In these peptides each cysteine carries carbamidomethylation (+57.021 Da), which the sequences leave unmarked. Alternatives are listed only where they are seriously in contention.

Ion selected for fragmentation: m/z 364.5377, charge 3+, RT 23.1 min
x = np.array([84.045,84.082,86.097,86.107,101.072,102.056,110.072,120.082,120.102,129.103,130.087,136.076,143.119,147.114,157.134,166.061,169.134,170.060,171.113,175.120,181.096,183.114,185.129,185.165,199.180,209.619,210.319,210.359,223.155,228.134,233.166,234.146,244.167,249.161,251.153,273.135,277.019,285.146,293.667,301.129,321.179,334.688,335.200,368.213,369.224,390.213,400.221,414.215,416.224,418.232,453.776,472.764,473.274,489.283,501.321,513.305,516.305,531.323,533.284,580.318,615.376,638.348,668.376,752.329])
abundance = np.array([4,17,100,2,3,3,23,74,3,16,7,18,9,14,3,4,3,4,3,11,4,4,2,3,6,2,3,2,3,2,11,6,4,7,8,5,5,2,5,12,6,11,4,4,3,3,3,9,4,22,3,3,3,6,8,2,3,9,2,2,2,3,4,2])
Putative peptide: FIYHLPSSK
Estimated confidence: 0.99
Mods: none; Monoisotopic mass: 1090.5811 Da; Protein: N-acetyltransferase 8 (NAT8, Q9UHE5); Residues: 215-223; Taxon: Homo sapiens
Matched peaks:
ion	m/z
immonium K-NH3	84.082
immonium L/I	86.097
immonium H	110.072
immonium F	120.082
y1-H2O	129.103
y1-NH3	130.087
immonium Y	136.076
y1	147.114
y4++	209.619
int(HL-CO)	223.155
a2	233.166
y2	234.146
int(HL)	251.153
int(YH-CO)	273.135
int(YH)	301.129
y3	321.179
y6++	334.688
y4-H2O	400.221
int(IYH)	414.215
y7++	416.224
y4	418.232
y8++	472.764
y5-H2O	513.305
y6	668.376

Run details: Organism of origin: Homo sapiens. Experimental condition: material: kidney biopsy, formalin-fixed paraffin-embedded; clinical group: focal segmental glomerulosclerosis (children). Peptides were produced with trypsin as the protease. The measurements used Q Exactive HF as the mass spectrometer and HCD for fragmentation.